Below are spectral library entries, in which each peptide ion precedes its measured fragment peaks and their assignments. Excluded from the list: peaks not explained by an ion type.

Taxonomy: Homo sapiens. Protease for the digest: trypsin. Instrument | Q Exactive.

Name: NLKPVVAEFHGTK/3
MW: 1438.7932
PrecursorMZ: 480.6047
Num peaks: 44
110.071 35 imm H
120.081 21 imm F
129.102 100 y1-H2O
130.086 12 y1-NH3
147.113 11 y1
169.134 45 internal PV-CO
195.088 13 internal HG
197.129 22 internal PV
200.140 58 a2
201.087 9 internal AE
221.624 11 y4++
228.134 13 b2
242.186 6 internal LK
248.161 7 y2
285.135 10 internal FH
295.159 10 y5++
296.197 17 internal PVV
305.182 28 y3
325.224 9 internal KPV
339.203 5 b3-NH3
350.674 10 y6-H2O++
356.230 10 b3
367.234 5 internal PVVA
395.199 8 y7++
414.178 8 internal EFH
424.291 5 internal KPVV
442.241 35 y4
471.201 6 internal EFHG
533.791 7 y10-H2O++
535.324 7 b5-NH3
542.794 18 y10++
552.351 54 b5
571.298 5 y5-H2O
589.310 32 y5
606.841 7 y11++
651.421 18 b6
700.341 6 y6-H2O
718.350 36 y6
771.381 7 y7-H2O
789.389 65 y7
870.444 7 y8-H2O
888.459 38 y8
987.524 10 y9
1084.581 13 y10
Match probability: 99%